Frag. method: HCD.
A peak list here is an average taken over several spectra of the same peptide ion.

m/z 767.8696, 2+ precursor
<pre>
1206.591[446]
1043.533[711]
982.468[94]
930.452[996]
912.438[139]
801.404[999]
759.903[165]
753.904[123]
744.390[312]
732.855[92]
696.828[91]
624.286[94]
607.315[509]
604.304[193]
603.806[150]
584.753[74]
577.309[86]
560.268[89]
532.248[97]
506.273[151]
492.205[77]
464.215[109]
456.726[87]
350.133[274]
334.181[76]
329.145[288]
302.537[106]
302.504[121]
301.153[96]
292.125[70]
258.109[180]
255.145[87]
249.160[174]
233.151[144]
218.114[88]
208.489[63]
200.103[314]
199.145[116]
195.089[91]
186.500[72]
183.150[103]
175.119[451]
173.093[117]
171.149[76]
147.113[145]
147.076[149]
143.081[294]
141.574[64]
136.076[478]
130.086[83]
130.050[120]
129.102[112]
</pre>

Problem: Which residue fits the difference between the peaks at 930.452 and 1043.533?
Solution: Taking the difference yields 113.081, in agreement with leucine or isoleucine (L/I), residue mass 113.084.

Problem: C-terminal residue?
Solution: Arginine [R].

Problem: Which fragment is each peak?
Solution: y1 +R = 175.119, y4 +SMI = 506.273, y5 +T = 607.315, y6 +H = 744.390, y7 +G = 801.404, y8 +E = 930.452, y9 +L = 1043.533, y10 +Y = 1206.591, y10^2 = 603.806, y12^2 +GE = 696.828, b2 +AA = 143.081, b3 +G = 200.103, b4 +E = 329.145, b5 +Y = 492.205, b12^2 = 624.286, y8-H2O = 912.438, y8-H2O^2 = 456.726, a4 = 301.153, a5 = 464.215, int GH = 195.089, int AGE = 258.109, int GEY = 350.133, Imm-Y = 136.076, y10^2 isotope = 604.304

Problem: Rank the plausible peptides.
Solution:
1) AAGEYLEGHTSMIR [99%]

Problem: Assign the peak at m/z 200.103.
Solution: m/z 200.103 is labelled b3, which refers to the first 3 residues (AAG), charge 1+.

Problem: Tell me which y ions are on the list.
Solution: y1, y4, y5, y6, y7, y8, y9, y10 and y12.

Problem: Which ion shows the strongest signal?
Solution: The identity of the m/z 801.404 peak is y7: the last 7 residues (GHTSMIR), charge 1+.

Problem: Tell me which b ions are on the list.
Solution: b2, b3, b4, b5 and b12.